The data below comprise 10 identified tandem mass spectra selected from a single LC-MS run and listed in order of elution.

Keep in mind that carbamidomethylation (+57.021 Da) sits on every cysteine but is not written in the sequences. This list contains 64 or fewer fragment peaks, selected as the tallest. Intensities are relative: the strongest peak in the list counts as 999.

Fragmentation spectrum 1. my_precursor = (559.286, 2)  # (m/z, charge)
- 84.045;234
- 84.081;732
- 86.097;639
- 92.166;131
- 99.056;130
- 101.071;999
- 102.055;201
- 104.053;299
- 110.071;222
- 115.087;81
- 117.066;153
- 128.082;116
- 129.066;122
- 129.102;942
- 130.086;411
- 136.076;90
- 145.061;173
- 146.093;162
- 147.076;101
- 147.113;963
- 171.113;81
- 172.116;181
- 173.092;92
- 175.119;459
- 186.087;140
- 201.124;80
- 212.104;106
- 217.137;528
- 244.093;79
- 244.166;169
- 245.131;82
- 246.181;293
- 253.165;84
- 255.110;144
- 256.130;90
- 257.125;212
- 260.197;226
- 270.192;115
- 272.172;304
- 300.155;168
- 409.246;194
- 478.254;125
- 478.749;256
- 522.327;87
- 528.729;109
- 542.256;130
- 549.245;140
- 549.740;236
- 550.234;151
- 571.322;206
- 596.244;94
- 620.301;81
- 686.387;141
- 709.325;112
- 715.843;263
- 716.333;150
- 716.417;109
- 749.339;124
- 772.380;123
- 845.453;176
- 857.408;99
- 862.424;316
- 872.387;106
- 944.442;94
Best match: GSQEGHIYVK
Confidence: 99%
Labelled peaks: imm E-H2O = 84.045, imm K-NH3 = 84.081, imm L/I = 86.097, imm Q = 101.071, imm E = 102.055, imm H = 110.071, a2 = 117.066, y1-H2O = 129.102, y1-NH3 = 130.086, imm Y = 136.076, b2 = 145.061, y1 = 147.113, y2 = 246.181, b3-H2O = 255.110, y3 = 409.246, y8-H2O(2+) = 478.254, y8-NH3(2+) = 478.749, y4 = 522.327, b6 = 596.244, b7 = 709.325, y6 = 716.417, y7 = 845.453, b8 = 872.387

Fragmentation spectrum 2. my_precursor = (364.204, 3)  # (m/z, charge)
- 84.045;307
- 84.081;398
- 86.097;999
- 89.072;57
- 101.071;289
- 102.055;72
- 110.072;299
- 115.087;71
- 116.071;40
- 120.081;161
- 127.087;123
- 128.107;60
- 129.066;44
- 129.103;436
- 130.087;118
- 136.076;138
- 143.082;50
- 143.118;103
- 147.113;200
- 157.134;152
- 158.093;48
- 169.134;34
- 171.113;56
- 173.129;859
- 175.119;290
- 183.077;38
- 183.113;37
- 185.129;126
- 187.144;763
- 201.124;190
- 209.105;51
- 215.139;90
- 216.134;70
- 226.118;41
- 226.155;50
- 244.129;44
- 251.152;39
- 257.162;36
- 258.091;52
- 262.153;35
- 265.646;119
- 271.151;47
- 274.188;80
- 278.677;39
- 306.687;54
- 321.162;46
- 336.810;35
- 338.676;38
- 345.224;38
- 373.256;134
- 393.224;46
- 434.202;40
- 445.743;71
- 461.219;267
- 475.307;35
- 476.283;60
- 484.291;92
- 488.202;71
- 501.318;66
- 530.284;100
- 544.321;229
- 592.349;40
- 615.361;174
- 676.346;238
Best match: TVTISKPCGK
Confidence: 90%
Labelled peaks: imm K-NH3 = 84.081, imm L/I = 86.097, y1-H2O = 129.103, y1-NH3 = 130.087, y1 = 147.113, a2 = 173.129, b2-H2O = 183.113, b2 = 201.124, b6-H2O(2+) = 306.687, y6(2+) = 338.676, y8(2+) = 445.743, y4 = 461.219, y6 = 676.346

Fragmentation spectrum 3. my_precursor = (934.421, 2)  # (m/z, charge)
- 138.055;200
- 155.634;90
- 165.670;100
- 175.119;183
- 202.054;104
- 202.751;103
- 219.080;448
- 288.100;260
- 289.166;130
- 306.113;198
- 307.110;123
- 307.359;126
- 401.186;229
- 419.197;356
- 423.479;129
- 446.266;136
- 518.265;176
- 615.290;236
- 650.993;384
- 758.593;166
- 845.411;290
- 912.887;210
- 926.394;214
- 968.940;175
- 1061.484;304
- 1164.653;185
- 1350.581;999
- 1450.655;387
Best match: AM[Oxidation]SLVSSDSEGEQNELR
Confidence: 90%
Labelled peaks: y1 = 175.119, b2 = 219.080, b3-H2O = 288.100, b3 = 306.113, b4-H2O = 401.186, b4 = 419.197, b5 = 518.265, y7 = 845.411, y9 = 1061.484, y12 = 1350.581

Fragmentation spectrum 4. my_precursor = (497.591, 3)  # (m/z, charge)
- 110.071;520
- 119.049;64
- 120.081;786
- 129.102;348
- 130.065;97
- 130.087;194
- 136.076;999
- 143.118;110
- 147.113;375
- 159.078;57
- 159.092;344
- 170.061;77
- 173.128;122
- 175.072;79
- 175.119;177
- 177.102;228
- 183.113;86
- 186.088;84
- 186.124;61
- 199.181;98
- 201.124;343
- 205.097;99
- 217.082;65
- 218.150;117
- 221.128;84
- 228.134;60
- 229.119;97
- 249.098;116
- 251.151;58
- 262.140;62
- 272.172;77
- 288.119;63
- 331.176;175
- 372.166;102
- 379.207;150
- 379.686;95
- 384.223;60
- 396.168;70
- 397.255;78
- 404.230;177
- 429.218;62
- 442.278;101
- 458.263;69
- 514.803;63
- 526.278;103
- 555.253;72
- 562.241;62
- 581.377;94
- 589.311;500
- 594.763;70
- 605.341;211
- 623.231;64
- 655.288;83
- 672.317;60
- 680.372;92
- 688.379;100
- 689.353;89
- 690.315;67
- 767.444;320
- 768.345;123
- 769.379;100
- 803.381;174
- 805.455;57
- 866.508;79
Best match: IQHFYNVGQWAK
Confidence: 99%
Labelled peaks: imm H = 110.071, imm F = 120.081, y1-H2O = 129.102, y1-NH3 = 130.087, imm Y = 136.076, y1 = 147.113, imm W = 159.092, int GQ = 186.088, y2-NH3 = 201.124, y2 = 218.150, int GQW = 372.166, b3 = 379.207, y3 = 404.230, b4 = 526.278, int HFYN = 562.241, y5 = 589.311, b5-NH3 = 672.317, y6 = 688.379, b6 = 803.381

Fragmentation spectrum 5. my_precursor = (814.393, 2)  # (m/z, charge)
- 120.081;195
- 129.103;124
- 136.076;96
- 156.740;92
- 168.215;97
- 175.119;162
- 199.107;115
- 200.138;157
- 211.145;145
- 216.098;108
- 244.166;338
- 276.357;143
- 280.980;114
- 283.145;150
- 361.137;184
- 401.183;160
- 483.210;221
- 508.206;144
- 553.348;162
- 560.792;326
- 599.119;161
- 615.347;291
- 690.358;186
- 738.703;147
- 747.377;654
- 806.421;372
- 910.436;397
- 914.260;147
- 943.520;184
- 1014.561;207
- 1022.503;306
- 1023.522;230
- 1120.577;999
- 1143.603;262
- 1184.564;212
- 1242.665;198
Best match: GTSDFPLYGGGSSVQR
Confidence: 90%
Labelled peaks: imm F = 120.081, imm Y = 136.076, y1 = 175.119, int PL = 211.145, b4 = 361.137, b5 = 508.206, y11(2+) = 560.792, y7 = 690.358, y8 = 747.377, y9 = 910.436, y10 = 1023.522, y11 = 1120.577

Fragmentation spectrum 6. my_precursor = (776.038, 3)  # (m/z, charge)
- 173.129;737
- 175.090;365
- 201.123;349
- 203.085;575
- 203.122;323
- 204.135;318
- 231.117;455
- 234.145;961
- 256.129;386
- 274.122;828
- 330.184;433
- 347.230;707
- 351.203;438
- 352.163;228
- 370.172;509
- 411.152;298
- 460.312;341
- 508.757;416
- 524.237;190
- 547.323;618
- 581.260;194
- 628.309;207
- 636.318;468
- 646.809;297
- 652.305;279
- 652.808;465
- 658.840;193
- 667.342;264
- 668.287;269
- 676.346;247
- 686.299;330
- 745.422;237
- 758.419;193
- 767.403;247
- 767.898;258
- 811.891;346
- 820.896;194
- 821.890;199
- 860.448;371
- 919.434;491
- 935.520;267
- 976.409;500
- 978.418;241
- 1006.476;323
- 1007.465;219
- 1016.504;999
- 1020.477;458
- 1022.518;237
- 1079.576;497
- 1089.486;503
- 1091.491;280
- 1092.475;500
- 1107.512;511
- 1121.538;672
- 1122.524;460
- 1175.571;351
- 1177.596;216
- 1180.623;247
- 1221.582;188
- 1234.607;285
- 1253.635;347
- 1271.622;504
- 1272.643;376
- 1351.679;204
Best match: EDSPLGSPGSQPGTPDEQPVFGK
Confidence: 90%
Labelled peaks: y2 = 204.135, int PGT = 256.129, y3 = 351.203, int PGSQ = 370.172, b4-H2O = 411.152, y9(2+) = 508.757, b5-H2O = 524.237, y5 = 547.323, b6-H2O = 581.260, y12(2+) = 636.318, b7-H2O = 668.287, b7 = 686.299, y16-H2O(2+) = 811.891, y16(2+) = 820.896, y9 = 1016.504, y12 = 1271.622

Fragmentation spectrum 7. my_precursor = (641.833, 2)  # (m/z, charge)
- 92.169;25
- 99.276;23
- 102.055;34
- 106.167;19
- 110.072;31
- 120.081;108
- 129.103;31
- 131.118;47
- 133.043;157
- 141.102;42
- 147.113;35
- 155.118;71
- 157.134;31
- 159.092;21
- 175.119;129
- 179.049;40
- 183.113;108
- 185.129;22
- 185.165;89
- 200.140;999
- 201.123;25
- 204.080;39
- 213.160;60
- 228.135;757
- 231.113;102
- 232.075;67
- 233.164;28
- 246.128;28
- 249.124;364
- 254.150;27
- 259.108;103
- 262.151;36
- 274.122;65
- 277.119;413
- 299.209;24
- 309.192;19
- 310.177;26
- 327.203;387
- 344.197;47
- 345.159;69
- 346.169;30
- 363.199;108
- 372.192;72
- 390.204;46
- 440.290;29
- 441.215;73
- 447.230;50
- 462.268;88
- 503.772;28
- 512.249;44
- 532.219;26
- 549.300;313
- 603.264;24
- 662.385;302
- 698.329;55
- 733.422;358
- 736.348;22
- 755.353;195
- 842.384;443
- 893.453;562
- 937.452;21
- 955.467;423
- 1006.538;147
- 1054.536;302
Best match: EFICALSVTSR
Confidence: 99%
Labelled peaks: a1 = 102.055, imm F = 120.081, imm C(cam) = 133.043, y1 = 175.119, a2 = 249.124, b2-H2O = 259.108, y2 = 262.151, b2 = 277.119, int ICA = 345.159, y3-NH3 = 346.169, y3 = 363.199, b3-H2O = 372.192, b3 = 390.204, y8(2+) = 447.230, y4 = 462.268, y9(2+) = 503.772, b4-H2O = 532.219, y5 = 549.300, b5-H2O = 603.264, y6 = 662.385, y7 = 733.422, y8 = 893.453, y9 = 1006.538

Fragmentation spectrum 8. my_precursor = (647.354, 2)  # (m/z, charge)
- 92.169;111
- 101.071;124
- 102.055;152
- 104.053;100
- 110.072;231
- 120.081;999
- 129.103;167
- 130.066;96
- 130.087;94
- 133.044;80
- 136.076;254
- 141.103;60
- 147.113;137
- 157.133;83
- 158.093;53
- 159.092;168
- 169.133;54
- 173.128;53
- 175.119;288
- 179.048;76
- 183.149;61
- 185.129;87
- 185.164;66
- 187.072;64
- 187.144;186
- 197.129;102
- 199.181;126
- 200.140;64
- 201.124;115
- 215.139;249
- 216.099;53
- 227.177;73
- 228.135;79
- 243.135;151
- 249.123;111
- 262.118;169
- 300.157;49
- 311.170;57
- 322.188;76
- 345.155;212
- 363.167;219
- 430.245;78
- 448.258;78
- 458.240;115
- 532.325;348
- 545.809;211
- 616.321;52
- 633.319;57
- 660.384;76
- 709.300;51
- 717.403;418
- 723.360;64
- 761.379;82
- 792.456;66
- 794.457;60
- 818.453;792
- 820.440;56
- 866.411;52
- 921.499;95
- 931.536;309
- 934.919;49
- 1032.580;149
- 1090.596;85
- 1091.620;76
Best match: GGFTLTGQPIFR
Confidence: 99%
Labelled peaks: imm Q = 101.071, imm F = 120.081, y1-NH3 = 158.093, y1 = 175.119, int TL-CO = 187.144, int TL-H2O = 197.129, int TL = 215.139, int FT = 249.123, b3 = 262.118, y2 = 322.188, b4-H2O = 345.155, b4 = 363.167, b5-H2O = 458.240, y4 = 532.325, y5 = 660.384, y6 = 717.403, y7 = 818.453, y8 = 931.536, y9 = 1032.580

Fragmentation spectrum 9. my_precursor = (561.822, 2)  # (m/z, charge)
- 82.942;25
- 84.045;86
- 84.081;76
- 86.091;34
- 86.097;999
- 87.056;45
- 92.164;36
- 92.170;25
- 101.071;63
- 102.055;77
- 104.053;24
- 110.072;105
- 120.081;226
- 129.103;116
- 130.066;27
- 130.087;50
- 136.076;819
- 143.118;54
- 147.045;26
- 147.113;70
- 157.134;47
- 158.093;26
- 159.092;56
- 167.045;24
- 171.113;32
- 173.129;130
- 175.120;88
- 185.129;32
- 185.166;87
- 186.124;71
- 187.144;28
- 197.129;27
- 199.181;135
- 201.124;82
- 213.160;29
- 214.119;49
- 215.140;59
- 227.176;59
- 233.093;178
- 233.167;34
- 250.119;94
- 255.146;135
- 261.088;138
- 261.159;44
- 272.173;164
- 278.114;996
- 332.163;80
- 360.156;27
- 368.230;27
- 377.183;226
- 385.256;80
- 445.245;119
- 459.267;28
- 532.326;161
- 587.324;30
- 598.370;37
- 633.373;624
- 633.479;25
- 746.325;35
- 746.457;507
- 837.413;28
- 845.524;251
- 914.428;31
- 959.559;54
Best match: YNVITFLPR
Confidence: 99%
Labelled peaks: imm L/I = 86.097, imm N = 87.056, imm F = 120.081, imm Y = 136.076, y1-NH3 = 158.093, y1 = 175.120, int VI-CO = 185.166, int NV-CO = 186.124, int IT-CO = 187.144, int IT-H2O = 197.129, int VI = 213.160, int NV = 214.119, int IT = 215.140, int FL-CO = 233.167, a2 = 250.119, y2-NH3 = 255.146, b2-NH3 = 261.088, int FL = 261.159, y2 = 272.173, b2 = 278.114, b3-NH3 = 360.156, y3-NH3 = 368.230, b3 = 377.183, y3 = 385.256, y4 = 532.326, y5 = 633.373, y6 = 746.457, y7 = 845.524

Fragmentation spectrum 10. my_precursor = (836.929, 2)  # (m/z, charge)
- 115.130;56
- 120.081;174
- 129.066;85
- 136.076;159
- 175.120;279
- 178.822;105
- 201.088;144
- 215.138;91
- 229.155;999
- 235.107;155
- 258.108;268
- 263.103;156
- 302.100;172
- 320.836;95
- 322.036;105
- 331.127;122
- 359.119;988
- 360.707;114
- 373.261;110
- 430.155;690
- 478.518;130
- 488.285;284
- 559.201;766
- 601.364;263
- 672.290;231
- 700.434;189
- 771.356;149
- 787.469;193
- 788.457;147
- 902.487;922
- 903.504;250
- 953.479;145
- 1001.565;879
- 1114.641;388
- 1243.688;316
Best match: NENSNVLDWLMPLK
Confidence: 90%
Labelled peaks: y4 = 488.285, b5 = 559.201, y5 = 601.364, b7 = 771.356, y6 = 787.469, y7 = 902.487, y9 = 1114.641

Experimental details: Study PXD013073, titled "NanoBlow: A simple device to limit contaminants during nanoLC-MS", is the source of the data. The biological material was derived from Mus musculus. Whole mouse brain lysed in SDC, reduced/alkylated, trypsin digested, HLB-SPE cleanup; Easy-nLC 1000 with 7 cm C18-AQ column, 12 or 120 min gradients, Q Exactive positive mode, top-15 DDA HCD. Experimental condition: material: brain tryptic digest; dose: 100 ng peptide injected. Protease for the digest: trypsin. Mass spectrometer Q Exactive, fragmentation HCD.